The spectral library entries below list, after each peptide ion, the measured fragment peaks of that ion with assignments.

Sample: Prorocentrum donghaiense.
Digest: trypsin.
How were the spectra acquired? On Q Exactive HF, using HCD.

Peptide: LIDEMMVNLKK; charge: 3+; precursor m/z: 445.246
102.055 | 60 <imm. E>; 104.053 | 502 <imm. M>; 114.285 | 46; 120.081 | 117
129.102 | 504 <y_1-H2O>; 130.086 | 134 <y_1-NH3>; 147.046 | 32; 147.112 | 235 <y_1>
181.060 | 165; 187.106 | 29; 190.108 | 27; 199.070 | 124
199.180 | 999 <a_2>; 200.139 | 55 <internal NL-CO>; 208.612 | 29; 214.118 | 144 <internal VN>
217.082 | 560 <internal DE-CO>; 227.175 | 116 <b_2>; 228.134 | 102 <internal NL>; 229.116 | 120 <internal ID>
233.096 | 30; 235.091 | 53 <internal MM-CO>; 242.185 | 64 <internal LK>; 245.076 | 710 <internal DE>
256.146 | 33; 263.086 | 28 <internal MM>; 275.206 | 217 <y_2>; 304.375 | 120
345.157 | 154 <internal MVN>; 358.158 | 55 <internal IDE>; 359.028 | 64; 376.115 | 248 <internal DEM>
388.291 | 66 <y_3>; 407.309 | 32; 458.240 | 32 <internal MVNL>; 471.240 | 41 <b_4>
485.313 | 47 <y_4-NH3>; 502.335 | 231 <y_4>; 601.397 | 269 <y_5>; 732.447 | 328 <y_6>
863.480 | 238 <y_7>; 1107.553 | 41 <y_9>
Match probability: 99%

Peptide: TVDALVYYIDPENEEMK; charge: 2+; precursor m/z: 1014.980
101.071 | 44; 110.072 | 95; 120.081 | 91; 129.102 | 120 <y_1-H2O>
130.086 | 55 <y_1-NH3>; 136.076 | 143 <imm. Y>; 141.066 | 53; 147.113 | 97 <y_1>
159.076 | 141 <internal DA-CO>; 159.113 | 54; 173.128 | 461 <a_2>; 175.119 | 65
183.113 | 58 <b_2-H2O>; 185.128 | 48 <internal AL>; 185.164 | 63 <internal LV-CO>; 187.071 | 101 <internal DA>
201.089 | 55; 201.123 | 219 <b_2>; 213.160 | 79 <internal LV>; 215.139 | 52
227.102 | 46 <internal PE>; 227.175 | 52; 243.133 | 73; 255.133 | 116
263.138 | 42 <internal VY>; 269.106 | 121; 272.164 | 69; 278.152 | 57 <y_2>
286.140 | 60 <internal VDA>; 296.197 | 53; 300.155 | 375 <internal DAL>; 327.133 | 58 <internal YY>
341.144 | 45 <internal PEN>; 353.219 | 61; 369.176 | 138 <b_4-H2O>; 371.230 | 114
383.192 | 179; 387.188 | 72 <b_4>; 399.223 | 191 <internal VDAL>; 401.205 | 50
454.268 | 71; 455.172 | 46; 470.185 | 61 <internal PENE>; 482.260 | 351 <b_5-H2O>
500.273 | 78 <b_5>; 536.234 | 45 <y_4>; 562.287 | 64; 581.330 | 131 <b_6-H2O>
599.230 | 95 <internal PENEE>; 650.280 | 133 <y_5>; 714.251 | 43; 847.446 | 51
859.347 | 55 <y_7-NH3>; 861.413 | 67; 876.375 | 999 <y_7>; 991.402 | 227 <y_8>
1055.508 | 50; 1075.560 | 50; 1101.582 | 44; 1104.486 | 150 <y_9>
1267.547 | 212 <y_10>; 1430.609 | 286 <y_11>; 1529.696 | 81; 1530.678 | 42
Match probability: 99%

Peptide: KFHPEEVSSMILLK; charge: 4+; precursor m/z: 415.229
102.055 | 79 <imm. E>; 104.053 | 999 <imm. M>; 106.049 | 24; 110.071 | 276 <imm. H>
111.055 | 27; 117.091 | 90; 120.081 | 173 <imm. F>; 129.066 | 27
129.102 | 608 <y_1-H2O>; 130.086 | 450 <y_1-NH3>; 133.085 | 49; 139.049 | 24
143.081 | 39; 147.112 | 917 <y_1>; 147.126 | 25; 156.076 | 35
157.061 | 32; 157.456 | 20; 172.114 | 21; 175.118 | 39
177.112 | 23; 183.112 | 33; 191.083 | 36 <internal SM-CO>; 199.108 | 39 <internal PE-CO>
199.180 | 511 <internal IL-CO>; 217.136 | 112 <internal MI-CO>; 219.079 | 23 <internal SM>; 221.139 | 23
227.102 | 100 <internal PE>; 227.175 | 362 <internal IL>; 242.185 | 49 <y_2-H2O>; 245.130 | 129 <internal MI>
260.196 | 690 <y_2>; 285.132 | 35 <internal FH>; 300.965 | 19; 304.376 | 94
356.144 | 165 <internal PEE>; 358.213 | 43 <internal MIL>; 373.280 | 617 <y_3>; 395.218 | 111 <b_3-H2O>
399.255 | 47; 413.228 | 159 <b_3>; 427.217 | 24; 455.214 | 47 <internal PEEV>
486.364 | 425 <y_4>; 603.339 | 28; 617.400 | 37 <y_5>; 639.326 | 24 <b_5>
768.364 | 140 <b_6>; 837.380 | 31; 867.431 | 85 <b_7>; 936.451 | 79 <b_8-H2O>
1023.488 | 125 <b_9-H2O>; 1041.485 | 96 <b_9>
Match probability: 99%